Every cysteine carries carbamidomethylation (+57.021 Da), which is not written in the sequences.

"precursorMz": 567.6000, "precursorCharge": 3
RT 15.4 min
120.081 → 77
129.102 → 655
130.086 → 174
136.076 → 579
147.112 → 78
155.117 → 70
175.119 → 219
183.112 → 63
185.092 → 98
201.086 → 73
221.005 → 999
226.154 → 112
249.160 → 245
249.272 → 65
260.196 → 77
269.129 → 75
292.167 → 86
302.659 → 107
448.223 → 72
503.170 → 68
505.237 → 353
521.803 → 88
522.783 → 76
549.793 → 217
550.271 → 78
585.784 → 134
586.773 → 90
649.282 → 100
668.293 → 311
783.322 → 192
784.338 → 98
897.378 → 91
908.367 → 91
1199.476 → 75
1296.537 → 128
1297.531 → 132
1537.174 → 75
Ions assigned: [(175.119, "y1 +R"), (505.237, "y4 +SNE"), (668.293, "y5 +Y"), (783.322, "y6 +D"), (897.378, "y7 +N"), (1199.476, "y10 +SSQ"), (1296.537, "y11 +P"), (249.160, "a2"), (136.076, "imm Y"), (1297.531, "y11 iso1")]
Interpretation: IYKPSSQNDYSNER - near certain
Mods: none; Elemental formula: C72H109N21O27; Monoisotopic mass: 1699.7802 Da; Intensity explained: 37%; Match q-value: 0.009; Source protein: Uncharacterized protein (PF3D7_1460500, Q8IKM7); Protein positions: 1141-1154; Species: Plasmodium falciparum; Order taken from the database: I1-K3, S5-Q7, S11-E13

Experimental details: Sample origin: Plasmodium falciparum 3D7. The study identifies interaction partners of Plasmodium falciparum Cullin-2 by anti-HA immunoprecipitation and mass spectrometry. Parasites expressing HA-tagged Cullin-2 (cDDHA knock-in, kept on trimethoprim) were compared with wild-type parasite control immunoprecipitates in three experiments. Conditions of this sample: material: asexual blood-stage parasites (saponin-isolated); genotype: PfCullin-2-cDDHA knock-in (HA-tagged); treatment: bait PfCullin-2-HA; extract: anti-HA immunoprecipitate. The sample was digested using trypsin. These are HCD spectra acquired on Q Exactive HF.